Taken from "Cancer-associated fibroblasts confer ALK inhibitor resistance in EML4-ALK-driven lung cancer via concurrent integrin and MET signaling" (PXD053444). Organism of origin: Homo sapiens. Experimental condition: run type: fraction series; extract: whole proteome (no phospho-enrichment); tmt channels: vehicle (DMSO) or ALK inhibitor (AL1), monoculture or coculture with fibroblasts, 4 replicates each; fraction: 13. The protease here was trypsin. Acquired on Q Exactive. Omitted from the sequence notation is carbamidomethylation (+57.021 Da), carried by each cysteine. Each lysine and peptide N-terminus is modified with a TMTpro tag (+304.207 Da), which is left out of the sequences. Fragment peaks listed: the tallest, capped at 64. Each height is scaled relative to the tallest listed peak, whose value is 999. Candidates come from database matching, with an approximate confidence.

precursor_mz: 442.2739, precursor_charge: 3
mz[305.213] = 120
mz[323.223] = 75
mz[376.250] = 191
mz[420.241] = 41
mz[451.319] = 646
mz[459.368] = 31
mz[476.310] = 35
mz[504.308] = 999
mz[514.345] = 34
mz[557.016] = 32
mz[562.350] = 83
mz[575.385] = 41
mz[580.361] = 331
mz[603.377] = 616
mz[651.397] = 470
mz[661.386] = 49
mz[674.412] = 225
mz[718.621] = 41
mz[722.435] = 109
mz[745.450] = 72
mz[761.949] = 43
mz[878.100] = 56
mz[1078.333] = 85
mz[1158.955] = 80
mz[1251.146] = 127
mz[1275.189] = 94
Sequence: AQVAAEK (prob. 99%)
PTMs: only the fixed ones; Elemental formula: C46[13C]14H103N11[15N]4O17; Monoisotopic mass: 1323.8007 Da; Matched intensity: 83%; Backbone bonds with an ion: 6 of 6; From protein: Laminin subunit beta-1 (LAMB1, P07942); Location: 1605-1611; Neutral mass: 1323.800 Da
Labelled peaks:
b2 504.308
y1 451.319
b3 603.377
y3 651.397
y2 580.361
b4 674.412
b1 376.250
cleaved tag 305.213
y4 722.435
y2-H2O 562.350
b5 745.450
a3 575.385
a2 476.310